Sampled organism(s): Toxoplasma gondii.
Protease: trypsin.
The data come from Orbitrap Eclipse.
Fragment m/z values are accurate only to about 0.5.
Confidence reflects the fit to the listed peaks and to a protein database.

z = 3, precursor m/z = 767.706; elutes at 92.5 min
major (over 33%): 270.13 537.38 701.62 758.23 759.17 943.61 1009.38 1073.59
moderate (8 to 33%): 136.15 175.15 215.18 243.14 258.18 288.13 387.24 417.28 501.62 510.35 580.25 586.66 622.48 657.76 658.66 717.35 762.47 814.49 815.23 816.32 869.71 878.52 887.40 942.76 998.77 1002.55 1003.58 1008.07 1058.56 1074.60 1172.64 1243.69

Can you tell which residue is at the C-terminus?
It is arginine (R).

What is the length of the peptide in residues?
Length: 21 residues.

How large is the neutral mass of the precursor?
The neutral mass is 2300.096 Da, from (m/z − 1.00728) × 3.

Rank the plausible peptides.
SSLEEQILSAAVADAVHEM[+15.9949]ER
Chance of being right: 99%

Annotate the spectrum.
175.15: y1 or b2, 270.13: b3-18, 288.13: b3, 417.28: b4, 537.38: y9(2+), 580.25: y4, 622.48: y11(2+), 657.76: y12(2+), 701.62: y13(2+), 717.35: y5, 758.23: y14(2+), 814.49: y15(2+), 869.71: y16-18(2+), 878.52: y16(2+), 887.40: y7, 1002.55: y8, 1003.58: y8 13C, 1058.56: b10, 1073.59: y9, 1074.60: y9 13C, 1172.64: y10, 1243.69: y11

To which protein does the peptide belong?
Uncharacterized protein (TGME49_217680, S8EUV4), residues 507 to 527.

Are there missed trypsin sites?
Missed cleavages: none.

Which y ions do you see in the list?
y4, y5, y7, y8, y9, y10, y11, y12, y13, y14, y15 and y16.

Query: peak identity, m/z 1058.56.
The signal at m/z 1058.56 is annotated b10: the first 10 residues (SSLEEQILSA), charge 1+.